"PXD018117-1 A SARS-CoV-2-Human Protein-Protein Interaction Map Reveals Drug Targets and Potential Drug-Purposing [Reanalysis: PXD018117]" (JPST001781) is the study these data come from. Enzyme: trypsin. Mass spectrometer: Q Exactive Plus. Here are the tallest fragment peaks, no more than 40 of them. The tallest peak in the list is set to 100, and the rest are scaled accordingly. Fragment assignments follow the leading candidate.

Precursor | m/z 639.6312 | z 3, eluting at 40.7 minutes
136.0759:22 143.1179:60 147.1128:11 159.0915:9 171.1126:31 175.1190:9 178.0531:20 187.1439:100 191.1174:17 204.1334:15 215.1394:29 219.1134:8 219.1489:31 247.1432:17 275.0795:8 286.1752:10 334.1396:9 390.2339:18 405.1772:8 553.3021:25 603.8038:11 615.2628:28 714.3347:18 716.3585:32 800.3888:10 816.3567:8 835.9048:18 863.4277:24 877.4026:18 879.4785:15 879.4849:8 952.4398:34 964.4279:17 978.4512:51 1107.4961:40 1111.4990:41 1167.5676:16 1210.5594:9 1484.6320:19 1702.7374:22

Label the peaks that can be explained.
y1 +K 147.1128, y5 615.2628, y6 +V 714.3347, y7 +Y 877.4026, y8 +S 964.4279, y9 +F 1111.4990, y10 +V 1210.5594, y13 +GGC(+57.02) 1484.6320, y14++ +F 816.3567, y15 +A 1702.7374, b2 +TI 215.1394, b3 +A 286.1752, a2 187.1439, internal-GGC(+57.02) 275.0795, Imm-Y 136.0759

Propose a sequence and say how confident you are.
TIAFGGC(+57.02)VFSYVGC(+57.02)HNK 99%

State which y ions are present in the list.
y1, y5, y6, y7, y8, y9, y10, y13, y14 and y15.

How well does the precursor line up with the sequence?
Referenced to the computed m/z of 639.6309, the error is +0.4 ppm.

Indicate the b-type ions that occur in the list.
b2 and b3.